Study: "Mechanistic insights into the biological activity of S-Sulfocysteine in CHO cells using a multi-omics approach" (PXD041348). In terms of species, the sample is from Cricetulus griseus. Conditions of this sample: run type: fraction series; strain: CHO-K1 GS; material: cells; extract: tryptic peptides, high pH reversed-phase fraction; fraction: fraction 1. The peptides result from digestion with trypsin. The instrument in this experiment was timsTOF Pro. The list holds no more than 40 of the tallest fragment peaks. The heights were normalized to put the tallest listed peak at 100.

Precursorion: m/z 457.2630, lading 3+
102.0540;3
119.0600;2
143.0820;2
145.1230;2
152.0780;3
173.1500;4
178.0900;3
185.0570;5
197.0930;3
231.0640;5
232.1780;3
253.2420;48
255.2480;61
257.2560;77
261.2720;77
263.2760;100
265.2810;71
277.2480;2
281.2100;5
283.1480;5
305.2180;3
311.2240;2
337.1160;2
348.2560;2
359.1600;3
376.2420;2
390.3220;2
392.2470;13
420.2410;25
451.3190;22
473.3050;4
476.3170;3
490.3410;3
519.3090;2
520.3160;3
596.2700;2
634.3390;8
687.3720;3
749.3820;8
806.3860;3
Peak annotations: 392.2470 (a1+); 420.2410 (b1+); 451.3190 (y1+); 519.3090 (b2+); 634.3390 (b3+); 806.3860 (b5+)
Proposed sequence: [+304.2071]-DVDDGLK[+304.2071]
Confidence: good, 90%
Elemental formula: C47[13C]14H102N10[15N]4O20 | Matched intensity: 12% | Backbone bonds with an ion: 5 of 6